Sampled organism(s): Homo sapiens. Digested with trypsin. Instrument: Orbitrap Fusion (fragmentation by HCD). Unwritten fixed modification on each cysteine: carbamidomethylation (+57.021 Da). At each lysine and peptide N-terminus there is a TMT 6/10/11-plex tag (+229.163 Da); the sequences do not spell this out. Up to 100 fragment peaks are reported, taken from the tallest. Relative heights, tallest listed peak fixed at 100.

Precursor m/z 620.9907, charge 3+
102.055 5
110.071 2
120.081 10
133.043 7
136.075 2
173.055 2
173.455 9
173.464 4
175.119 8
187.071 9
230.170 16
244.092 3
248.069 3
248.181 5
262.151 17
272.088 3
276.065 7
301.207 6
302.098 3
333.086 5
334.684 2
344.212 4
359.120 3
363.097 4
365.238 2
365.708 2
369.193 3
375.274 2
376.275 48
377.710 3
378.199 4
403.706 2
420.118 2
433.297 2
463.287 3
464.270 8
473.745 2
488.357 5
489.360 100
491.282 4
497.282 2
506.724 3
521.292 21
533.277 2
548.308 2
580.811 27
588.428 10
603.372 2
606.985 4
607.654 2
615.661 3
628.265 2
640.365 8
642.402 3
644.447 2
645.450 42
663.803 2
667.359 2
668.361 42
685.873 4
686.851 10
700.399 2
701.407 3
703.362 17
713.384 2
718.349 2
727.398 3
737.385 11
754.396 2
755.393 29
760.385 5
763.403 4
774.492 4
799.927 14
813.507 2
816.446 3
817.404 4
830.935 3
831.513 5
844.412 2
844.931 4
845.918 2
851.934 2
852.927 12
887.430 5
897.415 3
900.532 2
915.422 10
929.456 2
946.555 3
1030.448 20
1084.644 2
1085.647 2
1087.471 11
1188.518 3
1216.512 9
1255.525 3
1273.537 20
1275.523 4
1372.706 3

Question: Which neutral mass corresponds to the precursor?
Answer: 1859.950 Da; that is (m/z − 1.00728) times 3.

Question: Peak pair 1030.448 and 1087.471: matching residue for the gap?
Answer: The observed gap, 57.023, agrees with the residue mass of glycine (G), 57.021.

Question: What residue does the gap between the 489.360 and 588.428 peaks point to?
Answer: A difference of 99.068 is observed; it matches valine (V), residue mass 99.068.

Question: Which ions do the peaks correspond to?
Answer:
| m/z | ion |
|---|---|
| 376.275 | y1 +K |
| 489.360 | y2 +L |
| 588.428 | y3 +V |
| 645.450 | y4 +G |
| 774.492 | y5 +E |
| 831.513 | y6 +G |
| 301.207 | b1 +A |
| 464.270 | b2 +Y |
| 521.292 | b3 +G |
| 668.361 | b4 +F |
| 755.393 | b5 +S |
| 915.422 | b6 +C |
| 1030.448 | b7 +D |
| 1087.471 | b8 +G |
| 1216.512 | b9 +E |
| 1273.537 | b10 +G |
| 813.507 | y6-H2O |
| 737.385 | b5-H2O |
| 897.415 | b6-H2O |
| 1255.525 | b10-H2O |
| 640.365 | a4 |
| 727.398 | a5 |
| 887.430 | a6 |
| 1188.518 | a9 |
| 173.055 | DG internal |
| 187.071 | GE internal |
| 244.092 | GEG internal |
| 248.069 | SC internal |
| 276.065 | CD internal |
| 302.098 | DGE internal |
| 333.086 | CDG internal |
| 359.120 | DGEG internal |
| 363.097 | SCD internal |
| 420.118 | SCDG internal |
| 102.055 | imm. E |
| 120.081 | imm. F |
| 133.043 | imm. C(cam) |
| 136.075 | imm. Y |
| 230.170 | intact tag |

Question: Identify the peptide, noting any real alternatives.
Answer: AYGFSCDGEGVLK
Estimated probability: 0.99
Alternative assignments: n/a